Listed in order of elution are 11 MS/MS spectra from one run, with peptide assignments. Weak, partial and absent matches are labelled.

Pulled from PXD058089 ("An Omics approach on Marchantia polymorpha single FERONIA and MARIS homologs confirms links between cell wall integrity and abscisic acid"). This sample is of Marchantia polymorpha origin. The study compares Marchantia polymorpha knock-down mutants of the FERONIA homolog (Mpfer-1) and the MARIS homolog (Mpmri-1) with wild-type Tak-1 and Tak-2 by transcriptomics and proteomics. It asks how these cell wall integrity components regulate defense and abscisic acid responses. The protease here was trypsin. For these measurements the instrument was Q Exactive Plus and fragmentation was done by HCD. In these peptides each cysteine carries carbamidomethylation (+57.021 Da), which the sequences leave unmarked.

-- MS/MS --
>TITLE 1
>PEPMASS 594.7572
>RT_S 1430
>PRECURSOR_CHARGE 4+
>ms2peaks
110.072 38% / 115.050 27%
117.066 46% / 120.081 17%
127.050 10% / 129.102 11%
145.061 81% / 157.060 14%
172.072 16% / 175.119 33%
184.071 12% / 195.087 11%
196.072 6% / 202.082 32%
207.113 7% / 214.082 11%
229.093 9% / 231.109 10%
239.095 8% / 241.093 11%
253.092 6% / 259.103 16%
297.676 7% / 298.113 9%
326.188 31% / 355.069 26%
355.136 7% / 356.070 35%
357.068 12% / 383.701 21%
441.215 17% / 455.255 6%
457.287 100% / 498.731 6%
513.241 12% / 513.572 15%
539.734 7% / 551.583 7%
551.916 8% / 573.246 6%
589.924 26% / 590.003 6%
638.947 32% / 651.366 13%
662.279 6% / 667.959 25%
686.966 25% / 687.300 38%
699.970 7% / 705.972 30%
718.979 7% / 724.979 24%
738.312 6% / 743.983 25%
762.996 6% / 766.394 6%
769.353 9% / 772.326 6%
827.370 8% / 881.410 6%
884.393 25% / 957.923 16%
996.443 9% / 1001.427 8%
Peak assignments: [(175.119, "y1"), (457.287, "y4"), (297.676, "y5²⁺"), (651.366, "y6"), (326.188, "y6²⁺"), (766.394, "y7"), (383.701, "y7²⁺"), (441.215, "y8²⁺"), (996.443, "y9"), (498.731, "y9²⁺"), (769.353, "y14²⁺"), (513.241, "y14³⁺"), (551.583, "y15³⁺"), (884.393, "y16²⁺"), (589.924, "y16³⁺"), (957.923, "y17²⁺"), (638.947, "y17³⁺"), (1001.427, "y18²⁺"), (667.959, "y18³⁺"), (686.966, "y19³⁺"), (705.972, "y20³⁺"), (724.979, "y21³⁺"), (743.983, "y22³⁺"), (762.996, "y23³⁺"), (145.061, "b2"), (202.082, "b3"), (259.103, "b4"), (127.050, "b2-H2O"), (184.071, "b3-H2O"), (241.093, "b4-H2O"), (298.113, "b5-H2O"), (355.136, "b6-H2O"), (117.066, "a2"), (231.109, "a4"), (590.003, "parent-NH3⁴⁺"), (115.050, "internal-GG"), (172.072, "internal-GN"), (195.087, "internal-GH"), (229.093, "internal-GGGG"), (110.072, "imm H"), (120.081, "imm F"), (513.572, "y14³⁺ isotope"), (551.916, "y15³⁺ isotope"), (687.300, "y19³⁺ isotope")]
Likeliest peptide: SGGGGGSFDDDRGNVDDDGHPGKR picked at isotope +2, 0.99
Share of listed intensity explained: 82%
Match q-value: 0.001

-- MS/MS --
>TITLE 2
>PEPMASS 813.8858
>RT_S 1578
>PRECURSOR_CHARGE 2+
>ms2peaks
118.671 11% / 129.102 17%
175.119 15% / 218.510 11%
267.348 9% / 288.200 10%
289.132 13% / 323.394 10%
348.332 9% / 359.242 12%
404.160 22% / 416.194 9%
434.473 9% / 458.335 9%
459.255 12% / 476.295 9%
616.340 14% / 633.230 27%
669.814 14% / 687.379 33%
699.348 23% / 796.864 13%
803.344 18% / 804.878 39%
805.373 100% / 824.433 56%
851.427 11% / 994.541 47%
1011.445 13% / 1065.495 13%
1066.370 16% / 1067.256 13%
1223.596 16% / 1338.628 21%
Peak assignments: [(175.119, "y1"), (288.200, "y2"), (359.242, "y3"), (616.340, "y5"), (687.379, "y6"), (824.433, "y7"), (994.541, "y9"), (1223.596, "y11"), (1338.628, "y12"), (669.814, "y12²⁺"), (289.132, "b2"), (404.160, "b3"), (633.230, "b5"), (803.344, "b7"), (1011.445, "b9"), (804.878, "parent-H2O²⁺"), (805.373, "parent-NH3²⁺")]
Likeliest peptide: CKDNN[+0.9840]GIHAQEALR, 0.99
Share of listed intensity explained: 70%

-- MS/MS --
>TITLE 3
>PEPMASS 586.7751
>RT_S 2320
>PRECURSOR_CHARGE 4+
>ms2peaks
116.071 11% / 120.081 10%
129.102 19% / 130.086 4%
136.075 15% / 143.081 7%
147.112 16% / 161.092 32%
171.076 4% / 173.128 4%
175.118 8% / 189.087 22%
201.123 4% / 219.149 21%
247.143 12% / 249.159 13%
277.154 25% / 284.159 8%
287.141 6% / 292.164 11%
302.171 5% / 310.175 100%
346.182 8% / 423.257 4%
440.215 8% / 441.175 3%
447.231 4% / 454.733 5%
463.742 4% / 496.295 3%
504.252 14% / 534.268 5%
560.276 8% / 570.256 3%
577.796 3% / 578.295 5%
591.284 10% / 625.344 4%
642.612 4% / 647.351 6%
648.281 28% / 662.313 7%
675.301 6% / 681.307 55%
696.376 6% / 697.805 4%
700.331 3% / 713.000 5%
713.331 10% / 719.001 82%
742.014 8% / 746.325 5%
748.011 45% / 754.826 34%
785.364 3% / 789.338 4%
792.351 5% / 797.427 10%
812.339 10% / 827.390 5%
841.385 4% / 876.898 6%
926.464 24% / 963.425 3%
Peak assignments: [(175.118, "y1"), (346.182, "y3"), (447.231, "y4"), (504.252, "y5"), (591.284, "y6"), (662.313, "y7"), (560.276, "y11²⁺"), (697.805, "y13²⁺"), (754.826, "y15²⁺"), (812.339, "y16²⁺"), (648.281, "y18³⁺"), (681.307, "y19³⁺"), (719.001, "y20³⁺"), (748.011, "y21³⁺"), (189.087, "b2"), (302.171, "b3"), (841.385, "b15²⁺"), (876.898, "b16²⁺"), (287.141, "y6-H2O²⁺"), (171.076, "b2-H2O"), (284.159, "b3-H2O"), (161.092, "a2"), (173.128, "internal-SL-CO"), (201.123, "internal-SL"), (534.268, "internal-VYRN[+0.9840]"), (136.075, "imm Y")]
Likeliest peptide: TSLVYRN[+0.9840]GGCDRDSVASGTGNR picked at isotope +1, 0.90
Share of listed intensity explained: 52%

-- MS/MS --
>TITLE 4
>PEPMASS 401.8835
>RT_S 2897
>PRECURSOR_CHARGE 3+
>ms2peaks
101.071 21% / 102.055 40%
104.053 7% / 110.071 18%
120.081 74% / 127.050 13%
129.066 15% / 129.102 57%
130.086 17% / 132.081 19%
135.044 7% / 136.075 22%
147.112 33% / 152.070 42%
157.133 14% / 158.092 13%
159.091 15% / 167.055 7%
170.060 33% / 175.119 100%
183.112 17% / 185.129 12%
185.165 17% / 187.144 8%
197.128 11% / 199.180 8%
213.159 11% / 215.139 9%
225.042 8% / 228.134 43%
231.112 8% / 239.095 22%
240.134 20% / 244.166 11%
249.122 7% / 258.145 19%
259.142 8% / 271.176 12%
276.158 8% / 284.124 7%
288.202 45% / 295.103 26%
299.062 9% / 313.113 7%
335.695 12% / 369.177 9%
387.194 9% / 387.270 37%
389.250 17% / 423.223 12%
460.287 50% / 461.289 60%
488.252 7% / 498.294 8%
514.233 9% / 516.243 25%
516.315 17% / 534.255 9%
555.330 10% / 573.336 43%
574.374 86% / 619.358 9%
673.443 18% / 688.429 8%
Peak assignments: [(175.119, "y1"), (288.202, "y2"), (387.270, "y3"), (516.315, "y4"), (573.336, "y5"), (335.695, "y6²⁺"), (258.145, "b2"), (387.194, "b3"), (534.255, "b4"), (158.092, "y1-NH3"), (271.176, "y2-NH3"), (240.134, "b2-H2O"), (369.177, "b3-H2O"), (516.243, "b4-H2O"), (102.055, "a1"), (284.124, "internal-PGQ[+0.9840]"), (120.081, "imm F")]
Likeliest peptide: EKEFPGQ[+0.9840]VLR, 0.99
Share of listed intensity explained: 36%
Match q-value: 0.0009

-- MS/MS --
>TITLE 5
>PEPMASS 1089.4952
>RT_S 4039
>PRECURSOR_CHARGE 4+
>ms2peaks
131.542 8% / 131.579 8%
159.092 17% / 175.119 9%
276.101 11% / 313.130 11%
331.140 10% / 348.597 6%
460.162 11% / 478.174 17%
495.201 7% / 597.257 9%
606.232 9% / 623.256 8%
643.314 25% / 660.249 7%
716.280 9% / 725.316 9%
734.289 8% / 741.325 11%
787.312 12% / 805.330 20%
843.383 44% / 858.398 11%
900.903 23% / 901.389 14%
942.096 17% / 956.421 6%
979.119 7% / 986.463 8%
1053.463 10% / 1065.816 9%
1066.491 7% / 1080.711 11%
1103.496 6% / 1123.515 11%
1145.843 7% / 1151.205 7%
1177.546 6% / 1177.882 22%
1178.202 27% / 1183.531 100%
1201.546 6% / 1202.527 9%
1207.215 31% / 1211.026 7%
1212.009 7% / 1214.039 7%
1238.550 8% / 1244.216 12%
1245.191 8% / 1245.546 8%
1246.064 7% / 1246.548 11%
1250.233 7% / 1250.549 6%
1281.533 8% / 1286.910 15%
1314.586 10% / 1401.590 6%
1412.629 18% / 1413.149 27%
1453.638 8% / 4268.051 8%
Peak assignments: [(175.119, "y1"), (643.314, "y5"), (858.398, "y7"), (986.463, "y8"), (1123.515, "y9"), (1238.550, "y10"), (843.383, "y14²⁺"), (900.903, "y15²⁺"), (1246.064, "y21²⁺"), (1314.586, "y22²⁺"), (1412.629, "y24²⁺"), (942.096, "y24³⁺"), (1065.816, "y27³⁺"), (1151.205, "y29³⁺"), (1183.531, "y30³⁺"), (1207.215, "y31³⁺"), (331.140, "b3"), (478.174, "b4"), (606.232, "b5"), (734.289, "b6"), (805.330, "b7"), (1401.590, "b12"), (956.421, "y16-NH3²⁺"), (1201.546, "y20-H2O²⁺"), (313.130, "b3-H2O"), (460.162, "b4-H2O"), (716.280, "b6-H2O"), (741.325, "b7-CH4SO"), (787.312, "b7-H2O"), (276.101, "internal-M[+15.9949]Q"), (597.257, "internal-PQQNE"), (725.316, "internal-PQQNEQ"), (159.092, "imm W")]
Likeliest peptide: GSWM[+15.9949]QQAPQQNEQPVHASQLYQN[+0.9840]GNLYDHQSQPNQER picked at isotope +2, 0.90
Share of listed intensity explained: 63%

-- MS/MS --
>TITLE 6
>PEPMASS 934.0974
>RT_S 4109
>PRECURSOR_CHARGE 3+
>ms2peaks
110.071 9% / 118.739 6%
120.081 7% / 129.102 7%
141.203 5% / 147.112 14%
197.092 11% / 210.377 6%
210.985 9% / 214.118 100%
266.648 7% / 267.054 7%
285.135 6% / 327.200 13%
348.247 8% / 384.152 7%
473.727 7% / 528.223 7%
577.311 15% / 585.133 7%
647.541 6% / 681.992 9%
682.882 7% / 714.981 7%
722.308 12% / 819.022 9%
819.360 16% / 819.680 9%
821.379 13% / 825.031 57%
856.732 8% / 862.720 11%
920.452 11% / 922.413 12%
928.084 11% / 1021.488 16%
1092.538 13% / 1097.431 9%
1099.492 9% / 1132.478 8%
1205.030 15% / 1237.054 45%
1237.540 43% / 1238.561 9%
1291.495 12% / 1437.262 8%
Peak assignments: [(147.112, "y1"), (722.308, "y7"), (821.379, "y8"), (920.452, "y9"), (1021.488, "y10"), (1092.538, "y11"), (922.413, "y18²⁺"), (1237.540, "y24²⁺"), (214.118, "b2"), (327.200, "b3"), (129.102, "y1-H2O"), (197.092, "b2-NH3"), (928.084, "parent-H2O³⁺"), (285.135, "internal-FH"), (110.071, "imm H"), (120.081, "imm F")]
Likeliest peptide: VNLPN[+0.9840]GDM[+15.9949]VGHTGDFHATVVGCATADK, 0.55 / VNLPNGDM[+15.9949]VGHTGDFHATVVGCATADK picked at isotope +1, 0.30 / none of these, 0.15

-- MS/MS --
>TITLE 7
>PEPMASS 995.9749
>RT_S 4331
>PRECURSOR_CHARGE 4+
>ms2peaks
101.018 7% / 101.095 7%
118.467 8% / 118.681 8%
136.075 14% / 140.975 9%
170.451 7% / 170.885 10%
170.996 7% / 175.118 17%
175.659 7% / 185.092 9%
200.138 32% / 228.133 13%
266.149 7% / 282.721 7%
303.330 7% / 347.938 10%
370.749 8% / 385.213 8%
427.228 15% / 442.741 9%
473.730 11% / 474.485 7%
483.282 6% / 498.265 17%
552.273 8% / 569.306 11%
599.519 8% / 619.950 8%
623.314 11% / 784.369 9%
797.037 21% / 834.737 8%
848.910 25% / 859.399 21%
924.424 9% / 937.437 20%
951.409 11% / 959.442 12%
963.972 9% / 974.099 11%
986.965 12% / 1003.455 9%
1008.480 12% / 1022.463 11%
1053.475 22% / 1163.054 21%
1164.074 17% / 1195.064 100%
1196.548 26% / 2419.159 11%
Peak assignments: [(175.118, "y1"), (937.437, "y8"), (1008.480, "y9"), (859.399, "y15²⁺"), (959.442, "y17²⁺"), (1053.475, "y19²⁺"), (1195.064, "y22²⁺"), (797.037, "y22³⁺"), (834.737, "y23³⁺"), (228.133, "b2"), (427.228, "b4"), (498.265, "b5"), (569.306, "b6"), (1163.054, "y22-CH4SO²⁺"), (552.273, "b6-NH3"), (623.314, "b7-NH3"), (200.138, "a2"), (185.092, "internal-PS"), (136.075, "imm Y")]
Likeliest peptide: NIQAAAAGSTGSGNYNIPSVTSAEPM[+15.9949]SQHLAPQGDVEHR picked at isotope +2, 0.75 / NIQAAAAGSTGSGNYNIPSVTSAEPMSQH[+15.9949]LAPQGDVEHR picked at isotope +2, 0.10 / none of these, 0.15

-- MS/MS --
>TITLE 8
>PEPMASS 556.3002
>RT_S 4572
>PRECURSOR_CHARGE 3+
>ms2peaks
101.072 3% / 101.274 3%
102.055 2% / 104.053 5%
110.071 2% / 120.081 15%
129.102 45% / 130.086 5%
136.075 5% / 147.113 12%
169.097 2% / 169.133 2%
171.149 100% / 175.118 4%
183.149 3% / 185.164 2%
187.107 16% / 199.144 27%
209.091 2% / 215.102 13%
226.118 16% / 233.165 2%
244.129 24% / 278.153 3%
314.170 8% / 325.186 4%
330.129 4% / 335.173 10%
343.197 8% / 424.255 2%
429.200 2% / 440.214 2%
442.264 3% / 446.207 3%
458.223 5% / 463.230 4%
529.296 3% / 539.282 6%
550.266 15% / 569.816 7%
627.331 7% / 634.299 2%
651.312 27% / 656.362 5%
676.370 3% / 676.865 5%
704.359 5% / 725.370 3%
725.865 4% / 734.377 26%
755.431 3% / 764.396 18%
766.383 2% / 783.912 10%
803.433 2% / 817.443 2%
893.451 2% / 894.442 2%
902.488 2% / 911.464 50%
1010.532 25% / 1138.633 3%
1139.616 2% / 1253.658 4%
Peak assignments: [(147.113, "y1"), (278.153, "y2"), (335.173, "y3"), (463.230, "y4"), (550.266, "y5"), (651.312, "y6"), (764.396, "y7"), (911.464, "y8"), (1010.532, "y9"), (1138.633, "y10"), (569.816, "y10²⁺"), (1253.658, "y11"), (627.331, "y11²⁺"), (676.865, "y12²⁺"), (734.377, "y13²⁺"), (783.912, "y14²⁺"), (199.144, "b2"), (314.170, "b3"), (656.362, "b6"), (755.431, "b7"), (902.488, "b8"), (129.102, "y1-H2O"), (130.086, "y1-NH3"), (446.207, "y4-NH3"), (893.451, "y8-H2O"), (894.442, "y8-NH3"), (725.370, "y13-H2O²⁺"), (725.865, "y13-NH3²⁺"), (171.149, "a2"), (187.107, "internal-VD-CO"), (215.102, "internal-VD"), (244.129, "internal-DK"), (330.129, "internal-DVD"), (343.197, "internal-VDK"), (429.200, "internal-VDVD"), (442.264, "internal-VDKV"), (458.223, "internal-DVDK"), (101.072, "imm Q"), (104.053, "imm M"), (120.081, "imm F")]
Likeliest peptide: VVDVDKVFLTSQGMK picked at isotope +1, 0.99
Share of listed intensity explained: 87%
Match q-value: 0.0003

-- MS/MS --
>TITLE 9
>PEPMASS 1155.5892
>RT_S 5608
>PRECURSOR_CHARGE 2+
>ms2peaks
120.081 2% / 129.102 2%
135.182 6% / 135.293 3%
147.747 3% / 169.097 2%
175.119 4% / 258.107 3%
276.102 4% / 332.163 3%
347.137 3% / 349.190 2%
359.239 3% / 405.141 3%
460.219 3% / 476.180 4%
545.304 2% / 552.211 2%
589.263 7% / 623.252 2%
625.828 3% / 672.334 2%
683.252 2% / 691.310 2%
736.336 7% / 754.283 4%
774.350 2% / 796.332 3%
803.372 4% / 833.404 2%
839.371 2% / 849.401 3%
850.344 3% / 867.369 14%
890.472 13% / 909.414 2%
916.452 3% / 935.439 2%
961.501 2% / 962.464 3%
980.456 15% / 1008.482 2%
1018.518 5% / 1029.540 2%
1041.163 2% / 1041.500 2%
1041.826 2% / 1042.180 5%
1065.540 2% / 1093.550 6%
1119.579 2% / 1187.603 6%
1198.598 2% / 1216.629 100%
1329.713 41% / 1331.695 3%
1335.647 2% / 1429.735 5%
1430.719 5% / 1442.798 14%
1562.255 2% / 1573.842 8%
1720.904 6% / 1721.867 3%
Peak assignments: [(175.119, "y1"), (359.239, "y3"), (545.304, "y5"), (890.472, "y8"), (961.501, "y9"), (1119.579, "y11"), (1216.629, "y12"), (1329.713, "y13"), (1442.798, "y14"), (1573.842, "y15"), (1720.904, "y16"), (332.163, "b3"), (460.219, "b4"), (589.263, "b5"), (736.336, "b6"), (867.369, "b7"), (980.456, "b8"), (672.334, "b6-CH4SO"), (803.372, "b7-CH4SO"), (850.344, "b7-NH3"), (916.452, "b8-CH4SO"), (1029.540, "b9-CH4SO"), (169.097, "internal-AP"), (258.107, "internal-QE"), (276.102, "internal-M[+15.9949]Q"), (347.137, "internal-AM[+15.9949]Q"), (405.141, "internal-M[+15.9949]QE"), (476.180, "internal-AM[+15.9949]QE"), (552.211, "internal-M[+15.9949]QEF"), (120.081, "imm F")]
Likeliest peptide: LAM[+15.9949]QEFMILPTGAPTFGEALR picked at isotope +1, 0.99
Share of listed intensity explained: 74%
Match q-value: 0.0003

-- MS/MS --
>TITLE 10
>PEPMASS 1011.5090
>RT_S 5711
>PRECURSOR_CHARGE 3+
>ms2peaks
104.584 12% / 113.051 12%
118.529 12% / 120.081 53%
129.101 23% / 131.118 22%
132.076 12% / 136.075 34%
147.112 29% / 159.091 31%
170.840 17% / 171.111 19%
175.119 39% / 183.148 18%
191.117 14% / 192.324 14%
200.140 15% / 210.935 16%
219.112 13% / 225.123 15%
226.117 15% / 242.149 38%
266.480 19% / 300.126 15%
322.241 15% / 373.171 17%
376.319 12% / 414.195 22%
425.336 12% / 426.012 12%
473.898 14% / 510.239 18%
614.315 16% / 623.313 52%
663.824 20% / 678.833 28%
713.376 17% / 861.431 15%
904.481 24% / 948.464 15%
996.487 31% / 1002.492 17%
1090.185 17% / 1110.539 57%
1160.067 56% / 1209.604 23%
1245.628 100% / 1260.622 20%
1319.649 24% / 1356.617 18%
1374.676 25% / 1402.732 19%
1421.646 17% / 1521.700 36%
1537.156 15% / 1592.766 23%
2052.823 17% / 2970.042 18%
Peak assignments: [(147.112, "y1"), (510.239, "y4"), (861.431, "y7"), (948.464, "y8"), (1245.628, "y11"), (623.313, "y11²⁺"), (1374.676, "y12"), (1592.766, "y14"), (1110.539, "y20²⁺"), (1160.067, "y21²⁺"), (1209.604, "y22²⁺"), (242.149, "b2"), (414.195, "b4"), (614.315, "b6"), (713.376, "b7"), (129.101, "y1-H2O"), (678.833, "y12-H2O²⁺"), (225.123, "b2-NH3"), (191.117, "internal-AF-CO"), (219.112, "internal-AF"), (373.171, "internal-GDSI"), (120.081, "imm F")]
Likeliest peptide: LQGDSIVVN[+0.9840]GNDLLAFEPTVSHTITMMK picked at isotope +1, 0.75 / LQGDSIVVNGN[+0.9840]DLLAFEPTVSHTITMMK picked at isotope +1, 0.15

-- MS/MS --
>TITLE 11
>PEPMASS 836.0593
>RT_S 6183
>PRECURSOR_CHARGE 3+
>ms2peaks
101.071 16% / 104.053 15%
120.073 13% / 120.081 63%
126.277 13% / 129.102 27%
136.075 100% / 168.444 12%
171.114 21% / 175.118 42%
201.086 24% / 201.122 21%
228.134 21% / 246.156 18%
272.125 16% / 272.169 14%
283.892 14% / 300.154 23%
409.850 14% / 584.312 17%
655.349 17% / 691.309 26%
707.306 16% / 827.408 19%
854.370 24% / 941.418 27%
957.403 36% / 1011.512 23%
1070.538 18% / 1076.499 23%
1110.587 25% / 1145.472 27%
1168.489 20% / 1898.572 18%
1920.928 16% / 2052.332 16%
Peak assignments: [(175.118, "y1"), (246.156, "y2"), (707.306, "y6"), (957.403, "y8"), (1145.472, "y10"), (201.086, "b2"), (300.154, "b3"), (1011.512, "b10"), (1110.587, "b11"), (228.134, "internal-VQ"), (101.071, "imm Q"), (104.053, "imm M"), (136.075, "imm Y")]
Likeliest peptide: EAVQWGLVAGVYSGMSYGM[+15.9949]QEAR picked at isotope +1, 0.55 / EAVQWGLVAGVYSGM[+15.9949]SYGMQEAR picked at isotope +1, 0.30